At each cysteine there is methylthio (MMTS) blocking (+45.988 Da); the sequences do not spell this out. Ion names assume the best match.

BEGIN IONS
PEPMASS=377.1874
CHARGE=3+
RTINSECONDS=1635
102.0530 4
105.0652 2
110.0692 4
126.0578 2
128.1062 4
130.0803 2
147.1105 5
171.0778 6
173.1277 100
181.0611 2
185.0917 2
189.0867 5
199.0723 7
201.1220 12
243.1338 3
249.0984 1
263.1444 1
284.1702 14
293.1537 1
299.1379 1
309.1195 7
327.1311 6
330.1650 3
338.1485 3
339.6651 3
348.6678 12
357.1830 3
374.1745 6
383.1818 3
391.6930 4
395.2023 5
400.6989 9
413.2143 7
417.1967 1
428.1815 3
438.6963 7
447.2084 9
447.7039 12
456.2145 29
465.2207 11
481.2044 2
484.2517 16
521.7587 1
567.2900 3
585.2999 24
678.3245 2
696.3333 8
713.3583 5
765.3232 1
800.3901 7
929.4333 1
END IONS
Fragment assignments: 147.1105 -> y1+ | 284.1702 -> y2+ | 413.2143 -> y3+ | 484.2517 -> y4+ | 585.2999 -> y5+ | 293.1537 -> y5++ | 713.3583 -> y6+ | 357.1830 -> y6++ | 800.3901 -> y7+ | 400.6989 -> y7++ | 929.4333 -> y8+ | 465.2207 -> y8++ | 521.7587 -> y9++ | 201.1220 -> b2+ | 330.1650 -> b3+ | 417.1967 -> b4+ | 395.2023 -> y3-H2O+ | 567.2900 -> y5-H2O+ | 696.3333 -> y6-NH3+ | 348.6678 -> y6-NH3++ | 391.6930 -> y7-H2O++ | 456.2145 -> y8-H2O++ | 173.1277 -> a2+ | 243.1338 -> internal IE | 338.1485 -> internal AEH | 110.0692 -> imm H
Leading candidate: SIESQTAEHK - 0.99
Mods: none | Molecular formula: C46H76N14O19 | Monoisotopic mass: 1128.5411 Da | Precursor mass error: -0.7 ppm | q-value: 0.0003 | From protein: EGF-like domain-containing protein (HPBE_LOCUS12017, A0A183FUV5) | Precursor neutral mass: 1128.540 Da | Residues whose order the peaks leave open: none

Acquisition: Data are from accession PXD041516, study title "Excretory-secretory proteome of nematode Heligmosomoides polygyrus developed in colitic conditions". Source species: Heligmosomoides polygyrus bakeri. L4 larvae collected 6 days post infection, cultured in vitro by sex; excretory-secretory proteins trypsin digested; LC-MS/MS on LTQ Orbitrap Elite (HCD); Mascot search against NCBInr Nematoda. Sample details: material: excretory-secretory products; time: L4 stage (6 days post infection). For digestion, trypsin was used. Data were collected on LTQ Orbitrap Elite.